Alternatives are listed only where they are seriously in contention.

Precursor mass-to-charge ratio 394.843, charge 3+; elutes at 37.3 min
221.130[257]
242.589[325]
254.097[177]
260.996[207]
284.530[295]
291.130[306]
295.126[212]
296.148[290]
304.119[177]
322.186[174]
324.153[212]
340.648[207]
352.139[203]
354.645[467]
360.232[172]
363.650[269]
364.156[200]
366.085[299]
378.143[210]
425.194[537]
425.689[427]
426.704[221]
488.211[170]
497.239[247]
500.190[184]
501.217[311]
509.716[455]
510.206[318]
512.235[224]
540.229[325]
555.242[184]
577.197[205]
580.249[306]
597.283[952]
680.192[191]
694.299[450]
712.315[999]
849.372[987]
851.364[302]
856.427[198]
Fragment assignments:
322.186: y2+ +FR
597.283: y4+ +TC[Propionamide]
712.315: y5+ +D
849.372: y6+ +H
425.194: y6++
580.249: y4-NH3+
694.299: y5-H2O+
509.716: y7-NH3++
First choice: FWHDTC[Propionamide]FR
Reliability: 95%
Mods: propionamide on C6 | Molecular formula: C55H71N15O13S | Calculated mass: 1181.5076 Da | Cleavages seen: 4 of 7 | Source protein: Four and a half LIM domains protein 1 (FHL1, Q13642) | Taxon: Homo sapiens | Order not shown by the fragments: F1-W2, T5-C6, F7-R8

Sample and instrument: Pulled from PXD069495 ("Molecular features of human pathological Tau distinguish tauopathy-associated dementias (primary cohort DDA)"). Species of origin: Homo sapiens. Experimental condition: material: cerebral cortex; clinical group: chronic traumatic encephalopathy; extract: sarkosyl-insoluble fraction. The digest was prepared with trypsin. For these measurements the instrument was timsTOF Pro.